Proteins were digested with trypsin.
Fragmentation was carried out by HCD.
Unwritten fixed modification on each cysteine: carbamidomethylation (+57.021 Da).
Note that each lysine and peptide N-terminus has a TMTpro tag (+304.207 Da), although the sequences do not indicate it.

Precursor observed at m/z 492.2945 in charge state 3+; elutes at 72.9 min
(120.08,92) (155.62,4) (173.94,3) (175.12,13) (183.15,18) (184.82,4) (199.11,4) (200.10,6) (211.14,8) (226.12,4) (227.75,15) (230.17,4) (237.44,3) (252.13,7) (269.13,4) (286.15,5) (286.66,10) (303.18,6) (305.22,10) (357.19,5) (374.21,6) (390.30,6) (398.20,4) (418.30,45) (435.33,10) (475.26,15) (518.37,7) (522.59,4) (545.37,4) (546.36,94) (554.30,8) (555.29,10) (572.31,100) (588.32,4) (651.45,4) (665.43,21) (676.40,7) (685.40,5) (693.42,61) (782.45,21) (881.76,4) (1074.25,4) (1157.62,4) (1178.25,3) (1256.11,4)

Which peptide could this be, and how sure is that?
- LQFPLPTAQR (0.99)

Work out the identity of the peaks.
120.08 Imm-F, 175.12 y1, 183.15 PL-CO internal, 199.11 PT internal, 200.10 AQ internal, 211.14 PL internal, 286.15 y2-NH3, 286.66 y5^2, 303.18 y2, 305.22 cleaved tag, 357.19 y3-NH3, 374.21 y3, 390.30 a1, 398.20 PTAQ internal, 418.30 b1, 475.26 y4, 518.37 a2, 546.36 b2, 554.30 y5-H2O, 555.29 y5-NH3, 572.31 y5, 665.43 a3, 676.40 b3-NH3, 685.40 y6, 693.42 b3, 782.45 y7

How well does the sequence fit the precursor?
Theory gives m/z 492.2949; the error is then -0.8 ppm.

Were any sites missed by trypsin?
Count: 0.